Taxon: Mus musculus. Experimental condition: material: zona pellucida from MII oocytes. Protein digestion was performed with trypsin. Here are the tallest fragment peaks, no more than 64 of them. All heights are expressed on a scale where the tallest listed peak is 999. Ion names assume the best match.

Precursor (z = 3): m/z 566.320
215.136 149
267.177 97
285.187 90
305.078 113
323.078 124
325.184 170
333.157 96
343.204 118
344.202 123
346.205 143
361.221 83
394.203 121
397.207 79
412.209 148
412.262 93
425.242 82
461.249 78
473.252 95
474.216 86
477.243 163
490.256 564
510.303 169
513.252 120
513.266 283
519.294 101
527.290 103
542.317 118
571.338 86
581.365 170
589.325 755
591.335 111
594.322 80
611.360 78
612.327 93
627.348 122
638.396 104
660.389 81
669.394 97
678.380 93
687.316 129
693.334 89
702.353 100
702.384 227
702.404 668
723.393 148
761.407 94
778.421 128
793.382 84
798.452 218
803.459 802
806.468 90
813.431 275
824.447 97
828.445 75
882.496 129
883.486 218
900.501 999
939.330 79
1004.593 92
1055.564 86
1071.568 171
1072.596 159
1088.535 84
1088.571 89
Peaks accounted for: y3 361.221, y4 490.256, y5 589.325, y6 702.404, y7 803.459, y8 900.501, y10 1088.571, y11++ 594.322, b2 285.187, b4 510.303, y3-H2O 343.204, y8-H2O 882.496, y8-NH3 883.486, y10-NH3 1071.568, b2-H2O 267.177, b6-H2O 678.380, int. TL 215.136, int. VPQ 325.184
Best candidate: (+57.02)-KVPQVSTPTLVEVSR - 0.60 or K(+57.02)VPQVSTPTLVEVSR - 0.10
Neutral mass: 1695.938 Da